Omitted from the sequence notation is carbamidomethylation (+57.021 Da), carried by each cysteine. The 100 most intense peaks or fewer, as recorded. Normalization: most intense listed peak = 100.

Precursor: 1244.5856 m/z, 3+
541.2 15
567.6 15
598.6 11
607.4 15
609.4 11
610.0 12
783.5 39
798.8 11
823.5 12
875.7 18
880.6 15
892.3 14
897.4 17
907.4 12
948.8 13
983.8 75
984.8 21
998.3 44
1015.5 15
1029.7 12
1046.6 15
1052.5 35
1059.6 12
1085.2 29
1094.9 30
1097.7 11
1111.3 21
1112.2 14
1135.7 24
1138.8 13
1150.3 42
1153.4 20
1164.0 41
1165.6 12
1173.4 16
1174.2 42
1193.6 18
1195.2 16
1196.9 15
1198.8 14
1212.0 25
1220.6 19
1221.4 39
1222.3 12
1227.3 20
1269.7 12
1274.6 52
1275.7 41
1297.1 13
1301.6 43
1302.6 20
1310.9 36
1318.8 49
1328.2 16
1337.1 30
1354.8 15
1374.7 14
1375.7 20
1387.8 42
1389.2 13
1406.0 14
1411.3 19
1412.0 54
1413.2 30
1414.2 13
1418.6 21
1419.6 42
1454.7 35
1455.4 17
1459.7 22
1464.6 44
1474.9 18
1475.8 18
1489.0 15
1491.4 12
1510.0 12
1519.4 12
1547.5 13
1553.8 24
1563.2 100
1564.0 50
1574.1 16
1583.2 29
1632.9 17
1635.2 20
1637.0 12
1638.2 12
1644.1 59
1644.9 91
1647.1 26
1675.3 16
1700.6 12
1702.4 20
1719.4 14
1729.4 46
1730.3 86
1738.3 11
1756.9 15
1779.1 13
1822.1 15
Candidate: CLGLYSESGQ[Deamidated]YSSDQIEKLNALYQSLSEQYTR (toss-up); CLGLYSESGQYSSDQIEKLNALYQSLSEQYTR with an M+1 precursor (long shot); CLGLYSESGQYSSDQ[Deamidated]IEKLNALYQSLSEQYTR (long shot); CLGLYSESGQYSSDQIEKLN[Deamidated]ALYQSLSEQYTR (long shot)
Fragment matches (top candidate):
  607.4 b5
  783.5 y6
  823.5 b7
  983.8 y8
  984.8 y8 M+1
  1150.3 y19²⁺
  1173.4 b21²⁺
  1193.6 y20²⁺
  1274.6 y10
  1275.7 y10 M+1
  1318.8 y22²⁺
  1387.8 y11
  1412.0 y24²⁺
  1455.4 y25²⁺
  1563.2 y27²⁺
  1583.2 b28²⁺
  1644.9 y28²⁺
  1730.3 y30²⁺

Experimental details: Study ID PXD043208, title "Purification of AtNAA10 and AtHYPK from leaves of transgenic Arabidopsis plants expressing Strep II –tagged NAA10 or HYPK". The sample analysed here came from Arabidopsis thaliana. Sample conditions: material: leaf; time: 6 weeks after germination; medium: soil, short-day; extract: Strep-Tactin XT affinity pull-down eluate. Protease for the digest: trypsin. These are CID spectra acquired on Q Exactive HF. Fragment m/z values are accurate only to about 0.5.